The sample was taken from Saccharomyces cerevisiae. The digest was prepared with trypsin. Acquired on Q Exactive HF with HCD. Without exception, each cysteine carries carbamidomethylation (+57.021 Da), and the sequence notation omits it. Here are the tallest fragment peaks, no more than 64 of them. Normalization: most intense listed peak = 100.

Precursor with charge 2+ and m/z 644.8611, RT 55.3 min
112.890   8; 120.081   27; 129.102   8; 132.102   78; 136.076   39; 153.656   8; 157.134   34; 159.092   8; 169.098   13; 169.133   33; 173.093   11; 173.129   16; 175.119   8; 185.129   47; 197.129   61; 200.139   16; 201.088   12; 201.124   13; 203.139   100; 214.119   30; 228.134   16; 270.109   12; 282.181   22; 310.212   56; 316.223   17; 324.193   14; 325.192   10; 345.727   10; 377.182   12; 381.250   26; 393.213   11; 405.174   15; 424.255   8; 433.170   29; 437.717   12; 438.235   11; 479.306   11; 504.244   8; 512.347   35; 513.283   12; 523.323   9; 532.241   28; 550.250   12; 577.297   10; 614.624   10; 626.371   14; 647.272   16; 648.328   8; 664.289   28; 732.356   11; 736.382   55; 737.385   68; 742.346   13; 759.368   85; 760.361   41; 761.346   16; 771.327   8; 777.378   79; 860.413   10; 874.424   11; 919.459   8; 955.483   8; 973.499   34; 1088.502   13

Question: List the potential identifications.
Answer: EASYVNIPVIAL, confident

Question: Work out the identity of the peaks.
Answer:
- 132.102: y1
- 203.139: y2
- 316.223: y3
- 512.347: y5
- 201.088: b2
- 550.250: b5
- 664.289: b6
- 777.378: b7
- 874.424: b8
- 973.499: b9
- 185.129: y2-H2O
- 270.109: b3-H2O
- 433.170: b4-H2O
- 532.241: b5-H2O
- 647.272: b6-NH3
- 759.368: b7-H2O
- 955.483: b9-H2O
- 173.093: a2
- 169.133: int(PV-CO)
- 197.129: int(PV)
- 200.139: int(NI-CO)
- 214.119: int(VN)
- 228.134: int(NI)
- 310.212: int(IPV)
- 377.182: int(YVN)
- 381.250: int(PVIA)
- 424.255: int(VNIP)
- 136.076: immonium Y